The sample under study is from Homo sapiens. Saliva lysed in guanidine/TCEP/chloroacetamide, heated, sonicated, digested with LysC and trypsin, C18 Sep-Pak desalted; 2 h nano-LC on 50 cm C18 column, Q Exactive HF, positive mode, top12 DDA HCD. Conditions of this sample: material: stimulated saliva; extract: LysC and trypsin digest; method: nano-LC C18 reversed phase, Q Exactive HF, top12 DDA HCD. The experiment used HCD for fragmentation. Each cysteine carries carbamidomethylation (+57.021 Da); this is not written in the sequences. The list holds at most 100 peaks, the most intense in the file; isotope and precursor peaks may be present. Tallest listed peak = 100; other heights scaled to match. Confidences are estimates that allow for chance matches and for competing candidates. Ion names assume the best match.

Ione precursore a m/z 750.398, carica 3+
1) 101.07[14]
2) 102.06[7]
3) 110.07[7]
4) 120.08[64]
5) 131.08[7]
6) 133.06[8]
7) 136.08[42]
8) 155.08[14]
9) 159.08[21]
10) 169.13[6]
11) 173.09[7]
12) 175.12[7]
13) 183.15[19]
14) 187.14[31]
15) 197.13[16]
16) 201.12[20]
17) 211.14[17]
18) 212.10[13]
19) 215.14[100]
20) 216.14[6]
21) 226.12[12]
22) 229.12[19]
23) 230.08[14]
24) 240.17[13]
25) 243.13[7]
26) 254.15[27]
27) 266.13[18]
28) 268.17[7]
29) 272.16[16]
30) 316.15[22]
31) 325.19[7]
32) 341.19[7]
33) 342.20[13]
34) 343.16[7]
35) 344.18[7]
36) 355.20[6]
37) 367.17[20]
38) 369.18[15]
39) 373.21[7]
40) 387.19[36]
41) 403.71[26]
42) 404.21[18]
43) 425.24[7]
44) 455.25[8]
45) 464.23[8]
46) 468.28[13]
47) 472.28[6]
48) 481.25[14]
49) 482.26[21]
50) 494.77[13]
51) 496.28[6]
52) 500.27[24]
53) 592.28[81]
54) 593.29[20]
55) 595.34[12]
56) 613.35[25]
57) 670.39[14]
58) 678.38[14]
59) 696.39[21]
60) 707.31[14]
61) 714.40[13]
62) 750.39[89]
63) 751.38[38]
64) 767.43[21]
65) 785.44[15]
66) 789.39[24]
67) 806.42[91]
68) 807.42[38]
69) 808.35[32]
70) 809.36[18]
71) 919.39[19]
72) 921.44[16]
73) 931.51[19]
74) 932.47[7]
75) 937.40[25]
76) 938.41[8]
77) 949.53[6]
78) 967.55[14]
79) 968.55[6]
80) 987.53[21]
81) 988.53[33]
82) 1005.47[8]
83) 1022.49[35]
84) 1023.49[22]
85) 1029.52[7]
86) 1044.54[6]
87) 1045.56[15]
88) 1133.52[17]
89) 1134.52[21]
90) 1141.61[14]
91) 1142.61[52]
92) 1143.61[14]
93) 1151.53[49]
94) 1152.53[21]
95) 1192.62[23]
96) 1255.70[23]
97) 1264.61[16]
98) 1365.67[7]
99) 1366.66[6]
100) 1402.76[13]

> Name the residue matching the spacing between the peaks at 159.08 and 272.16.
The spacing of 113.08 matches leucine or isoleucine (L/I), whose residue mass is 113.08.

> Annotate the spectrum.
101.07 [imm. Q], 102.06 [imm. E], 110.07 [imm. H], 131.08 [a2], 155.08 [internal TA-H2O], 159.08 [b2], 173.09 [internal TA], 197.13 [y2-H2O], 201.12 [internal SL], 215.14 [y2], 216.14 [y2 isotope], 226.12 [internal PQ], 229.12 [internal LD], 243.13 [internal IE], 254.15 [b3-H2O], 266.13 [internal HQ], 272.16 [b3], 316.15 [internal SLD], 325.19 [y3-H2O], 342.20 [internal LDL], 344.18 [internal TIE], 367.17 [internal QTH], 369.18 [b4-H2O], 373.21 [internal TAVT], 387.19 [b4], 403.71 [y7^2+], 404.21 [y7^2+ isotope], 464.23 [internal PQTH], 472.28 [a5], 482.26 [b5-H2O], 500.27 [b5], 592.28 [internal PQTHQ], 593.29 [internal PQTHQ isotope], 595.34 [b6-H2O], 613.35 [b6], 696.39 [b7-H2O], 714.40 [b7], 750.39 [precursor^3+], 767.43 [b8-H2O], 785.44 [b8], 789.39 [y7-NH3], 806.42 [y7], 807.42 [y7 isotope], 921.44 [y8], 967.55 [b10-H2O], 968.55 [b10-H2O isotope], 1005.47 [y9-NH3], 1022.49 [y9], 1023.49 [y9 isotope], 1133.52 [y10-H2O], 1134.52 [y10-NH3], 1151.53 [y10], 1152.53 [y10 isotope], 1264.61 [y11], 1365.67 [y12], 1366.66 [y12 isotope]

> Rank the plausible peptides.
1. ASLDLLTAVTIETDPQTHQPV - firm, 99%

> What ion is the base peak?
m/z 215.14 is identified as y2, representing the last 2 residues (PV), charge 1+.

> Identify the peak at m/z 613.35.
At m/z 613.35 the ion is b6, which denotes the first 6 residues (ASLDLL), charge 1+.

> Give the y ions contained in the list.
y2, y7, y8, y9, y10, y11 and y12.